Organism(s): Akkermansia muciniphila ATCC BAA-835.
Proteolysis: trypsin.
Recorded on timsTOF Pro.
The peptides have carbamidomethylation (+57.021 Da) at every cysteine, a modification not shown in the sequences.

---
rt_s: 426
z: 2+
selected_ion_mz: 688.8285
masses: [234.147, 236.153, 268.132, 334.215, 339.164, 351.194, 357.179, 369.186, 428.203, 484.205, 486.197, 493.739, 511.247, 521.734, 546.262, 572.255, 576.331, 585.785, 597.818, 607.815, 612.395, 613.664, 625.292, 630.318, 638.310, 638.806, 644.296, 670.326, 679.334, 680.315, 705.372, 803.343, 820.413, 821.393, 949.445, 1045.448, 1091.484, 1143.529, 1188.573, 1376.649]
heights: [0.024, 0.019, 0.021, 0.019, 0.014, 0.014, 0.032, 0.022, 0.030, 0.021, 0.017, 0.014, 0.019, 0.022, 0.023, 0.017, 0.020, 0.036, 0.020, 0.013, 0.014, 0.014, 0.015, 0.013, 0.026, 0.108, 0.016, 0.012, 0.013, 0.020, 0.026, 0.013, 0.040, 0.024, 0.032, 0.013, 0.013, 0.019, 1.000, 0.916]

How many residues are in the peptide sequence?
Residue count: 13.

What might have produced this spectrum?
TSPAAEDEKDVSK
Match confidence: confident

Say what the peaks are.
y11 1188.573, parent 1376.649, y7 820.413, y11-18^2+ 585.785, y8 949.445, b4 357.179, y12^2+ 638.310, y6 705.372, y2 234.147, y10^2+ 546.262, b3-18 268.132, int PAAED 484.205, y5 576.331, parent-17^2+ 680.315, b11 1143.529, b11^2+ 572.255, b4-18 339.164

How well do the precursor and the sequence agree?
With a calculated m/z of 688.8306, the error comes to -3.1 ppm.

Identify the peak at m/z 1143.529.
m/z 1143.529, ion b11, the first 11 residues (TSPAAEDEKDV), charge 1+.

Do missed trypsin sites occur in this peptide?
1; cleavage was missed after K9.